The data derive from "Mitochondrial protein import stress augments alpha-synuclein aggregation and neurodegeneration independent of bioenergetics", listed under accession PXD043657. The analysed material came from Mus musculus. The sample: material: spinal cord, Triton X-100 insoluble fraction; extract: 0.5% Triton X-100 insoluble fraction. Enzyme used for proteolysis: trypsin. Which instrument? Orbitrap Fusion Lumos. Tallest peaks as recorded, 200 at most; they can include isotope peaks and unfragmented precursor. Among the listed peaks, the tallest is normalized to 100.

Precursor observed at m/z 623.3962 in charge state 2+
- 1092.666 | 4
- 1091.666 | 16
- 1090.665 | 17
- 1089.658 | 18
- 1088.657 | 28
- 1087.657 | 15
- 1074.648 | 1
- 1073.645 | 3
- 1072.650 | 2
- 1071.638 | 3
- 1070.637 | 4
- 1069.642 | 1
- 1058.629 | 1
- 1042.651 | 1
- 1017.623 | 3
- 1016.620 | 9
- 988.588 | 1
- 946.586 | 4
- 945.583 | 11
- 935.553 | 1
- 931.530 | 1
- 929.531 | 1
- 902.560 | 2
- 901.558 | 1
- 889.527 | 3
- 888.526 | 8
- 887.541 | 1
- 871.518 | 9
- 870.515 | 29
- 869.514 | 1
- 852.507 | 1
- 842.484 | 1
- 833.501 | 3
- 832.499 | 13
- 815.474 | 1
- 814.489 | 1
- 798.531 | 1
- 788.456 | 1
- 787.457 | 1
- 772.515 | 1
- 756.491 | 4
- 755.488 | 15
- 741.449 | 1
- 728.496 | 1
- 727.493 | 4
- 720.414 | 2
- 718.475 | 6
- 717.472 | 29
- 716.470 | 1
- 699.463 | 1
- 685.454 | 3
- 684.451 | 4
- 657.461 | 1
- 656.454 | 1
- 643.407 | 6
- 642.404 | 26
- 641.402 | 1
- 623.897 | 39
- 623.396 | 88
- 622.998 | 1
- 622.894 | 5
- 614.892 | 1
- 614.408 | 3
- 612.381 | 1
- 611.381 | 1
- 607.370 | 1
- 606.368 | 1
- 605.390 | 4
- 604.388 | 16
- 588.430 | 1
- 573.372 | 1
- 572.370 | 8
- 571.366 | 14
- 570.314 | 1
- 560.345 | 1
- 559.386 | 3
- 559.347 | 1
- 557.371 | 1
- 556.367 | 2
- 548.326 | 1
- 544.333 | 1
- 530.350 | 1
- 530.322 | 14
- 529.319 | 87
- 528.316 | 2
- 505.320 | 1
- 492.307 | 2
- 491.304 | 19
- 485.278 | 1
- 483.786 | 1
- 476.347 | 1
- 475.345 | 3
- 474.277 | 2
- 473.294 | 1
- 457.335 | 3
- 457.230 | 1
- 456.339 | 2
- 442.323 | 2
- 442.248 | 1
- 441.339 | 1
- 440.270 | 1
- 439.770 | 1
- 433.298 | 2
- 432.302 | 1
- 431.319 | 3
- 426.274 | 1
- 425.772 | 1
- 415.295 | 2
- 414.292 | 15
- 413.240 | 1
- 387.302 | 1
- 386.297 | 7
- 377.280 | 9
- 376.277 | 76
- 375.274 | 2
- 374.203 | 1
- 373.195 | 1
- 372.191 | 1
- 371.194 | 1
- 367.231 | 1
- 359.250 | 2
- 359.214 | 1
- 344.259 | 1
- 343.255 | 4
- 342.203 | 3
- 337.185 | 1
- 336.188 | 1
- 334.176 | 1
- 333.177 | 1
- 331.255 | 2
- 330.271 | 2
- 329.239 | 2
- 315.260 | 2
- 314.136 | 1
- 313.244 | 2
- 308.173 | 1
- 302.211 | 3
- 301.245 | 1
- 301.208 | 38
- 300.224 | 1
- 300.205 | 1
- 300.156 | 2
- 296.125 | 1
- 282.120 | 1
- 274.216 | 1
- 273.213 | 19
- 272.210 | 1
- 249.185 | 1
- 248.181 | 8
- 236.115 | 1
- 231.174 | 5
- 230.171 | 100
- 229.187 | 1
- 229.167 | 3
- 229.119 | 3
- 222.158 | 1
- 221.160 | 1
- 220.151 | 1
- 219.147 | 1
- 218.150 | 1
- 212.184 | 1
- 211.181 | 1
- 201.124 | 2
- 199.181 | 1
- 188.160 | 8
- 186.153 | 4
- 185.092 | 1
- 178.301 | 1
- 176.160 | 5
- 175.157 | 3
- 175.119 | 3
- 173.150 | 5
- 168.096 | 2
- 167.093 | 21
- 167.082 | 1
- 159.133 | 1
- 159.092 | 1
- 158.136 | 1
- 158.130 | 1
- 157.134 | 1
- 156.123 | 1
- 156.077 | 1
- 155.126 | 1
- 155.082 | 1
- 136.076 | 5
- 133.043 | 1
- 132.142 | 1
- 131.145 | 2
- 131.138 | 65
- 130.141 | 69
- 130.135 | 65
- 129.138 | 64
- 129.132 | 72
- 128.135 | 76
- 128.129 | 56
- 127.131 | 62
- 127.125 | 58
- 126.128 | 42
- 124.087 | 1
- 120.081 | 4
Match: (tmt)-ALDLLDK(tmt) (0.98)
Mods: a TMT 6/10/11-plex tag on the N-terminus and a TMT 6/10/11-plex tag on K7
Theoretical neutral mass: 1244.7746 Da
Precursor mass error: +2.6 ppm
Measured neutral mass: 1244.778 Da
Order not shown by the fragments: none
Interpreted peaks:
126.13 → reporter ion
127.13 → reporter ion
127.13 → reporter ion
128.13 → reporter ion
128.14 → reporter ion
129.13 → reporter ion
129.14 → reporter ion
130.14 → reporter ion
130.14 → reporter ion
131.14 → reporter ion
131.15 → reporter ion
132.14 → reporter ion isotope
201.12 → internal LD-CO
229.12 → internal LD
230.17 → tag ion
231.17 → tag ion isotope
273.21 → a1+
274.22 → a1+ isotope
301.21 → b1+
302.21 → b1+ isotope
342.20 → internal LDL
359.25 → y1-NH3+
376.28 → y1+
377.28 → y1+ isotope
386.30 → a2+
387.30 → a2+ isotope
414.29 → b2+
415.30 → b2+ isotope
457.23 → internal DLLD
473.29 → y6++
474.28 → y2-NH3+
491.30 → y2+
492.31 → y2+ isotope
529.32 → b3+
530.32 → b3+ isotope
604.39 → y3+
605.39 → y3+ isotope
614.41 → a4+
623.40 → prec++
623.90 → prec++ isotope
642.40 → b4+
643.41 → b4+ isotope
699.46 → y4-H2O+
717.47 → y4+
718.48 → y4+ isotope
727.49 → a5+
728.50 → a5+ isotope
755.49 → b5+
756.49 → b5+ isotope
814.49 → y5-H2O+
815.47 → y5-NH3+
832.50 → y5+
833.50 → y5+ isotope
852.51 → b6-H2O+
870.52 → b6+
871.52 → b6+ isotope
945.58 → y6+
946.59 → y6+ isotope